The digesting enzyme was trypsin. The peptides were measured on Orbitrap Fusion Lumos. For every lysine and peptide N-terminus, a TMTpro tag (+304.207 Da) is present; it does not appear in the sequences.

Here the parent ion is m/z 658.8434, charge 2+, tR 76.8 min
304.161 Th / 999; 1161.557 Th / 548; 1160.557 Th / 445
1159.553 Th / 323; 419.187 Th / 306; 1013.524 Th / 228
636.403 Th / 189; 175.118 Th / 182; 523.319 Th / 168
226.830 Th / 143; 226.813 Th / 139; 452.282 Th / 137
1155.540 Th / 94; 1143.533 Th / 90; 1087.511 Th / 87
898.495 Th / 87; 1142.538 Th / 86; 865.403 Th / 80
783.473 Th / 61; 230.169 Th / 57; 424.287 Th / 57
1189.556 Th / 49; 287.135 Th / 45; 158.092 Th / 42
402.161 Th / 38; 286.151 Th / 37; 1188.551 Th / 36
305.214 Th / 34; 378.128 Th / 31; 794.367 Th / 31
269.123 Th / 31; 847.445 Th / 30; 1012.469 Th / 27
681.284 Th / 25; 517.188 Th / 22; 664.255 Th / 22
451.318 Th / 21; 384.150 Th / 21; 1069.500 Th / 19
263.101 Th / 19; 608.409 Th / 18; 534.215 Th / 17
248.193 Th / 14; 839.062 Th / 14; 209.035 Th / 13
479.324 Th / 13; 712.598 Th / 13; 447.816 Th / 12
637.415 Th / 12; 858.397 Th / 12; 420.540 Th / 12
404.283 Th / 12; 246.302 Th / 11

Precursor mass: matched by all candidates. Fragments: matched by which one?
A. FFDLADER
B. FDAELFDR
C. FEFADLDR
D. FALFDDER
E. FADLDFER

FALFDDER, listed as D. The counts of b and y ions that match are 7 for A, 3 for B, 3 for C, 13 for D and 7 for E.

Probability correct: 0.99
Peaks accounted for:
- 158.092: y(1)-NH3
- 175.118: y(1)
- 263.101: int. FD
- 286.151: y(2)-H2O
- 287.135: y(2)-NH3
- 304.161: y(2)
- 305.214: tag ion
- 378.128: int. FDD
- 402.161: y(3)-NH3
- 419.187: y(3)
- 424.287: a(1)
- 452.282: b(1)
- 517.188: y(4)-NH3
- 523.319: b(2)
- 534.215: y(4)
- 608.409: a(3)
- 636.403: b(3)
- 664.255: y(5)-NH3
- 681.284: y(5)
- 783.473: b(4)
- 794.367: y(6)
- 865.403: y(7)
- 898.495: b(5)
- 1013.524: b(6)